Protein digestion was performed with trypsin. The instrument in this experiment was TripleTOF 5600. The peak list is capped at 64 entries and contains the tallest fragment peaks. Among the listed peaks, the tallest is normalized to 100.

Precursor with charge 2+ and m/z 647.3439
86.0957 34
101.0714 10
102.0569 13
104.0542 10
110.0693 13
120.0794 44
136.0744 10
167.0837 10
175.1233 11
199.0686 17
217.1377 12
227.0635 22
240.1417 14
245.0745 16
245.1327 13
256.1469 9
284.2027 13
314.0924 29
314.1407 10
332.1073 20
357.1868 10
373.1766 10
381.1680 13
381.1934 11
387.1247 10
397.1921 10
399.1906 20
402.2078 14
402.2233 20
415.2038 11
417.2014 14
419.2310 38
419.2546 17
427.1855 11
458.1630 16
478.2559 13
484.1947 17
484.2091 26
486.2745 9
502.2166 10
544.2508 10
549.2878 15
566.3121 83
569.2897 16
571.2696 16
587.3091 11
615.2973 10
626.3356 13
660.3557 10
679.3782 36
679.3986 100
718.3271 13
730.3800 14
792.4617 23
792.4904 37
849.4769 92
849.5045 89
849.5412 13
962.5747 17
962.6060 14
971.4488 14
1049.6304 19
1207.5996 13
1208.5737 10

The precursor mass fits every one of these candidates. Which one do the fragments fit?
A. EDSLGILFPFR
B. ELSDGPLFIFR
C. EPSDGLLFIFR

Answer: A (EDSLGILFPFR).

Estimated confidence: very high, 99%
What each peak is: imm. L/I at 86.0957, a1 at 102.0569, imm. F at 120.0794, y1 at 175.1233, b2-H2O at 227.0635, b2 at 245.0745, b3-H2O at 314.0924, b3 at 332.1073, DSLG internal at 373.1766, y3-NH3 at 402.2078, b4-H2O at 427.1855, b5-H2O at 484.2091, b5 at 502.2166, y4-NH3 at 549.2878, y4 at 566.3121, a6 at 587.3091, b6 at 615.2973, y5 at 679.3986, y6 at 792.4904, y7 at 849.5045, y8 at 962.5747, y9 at 1049.6304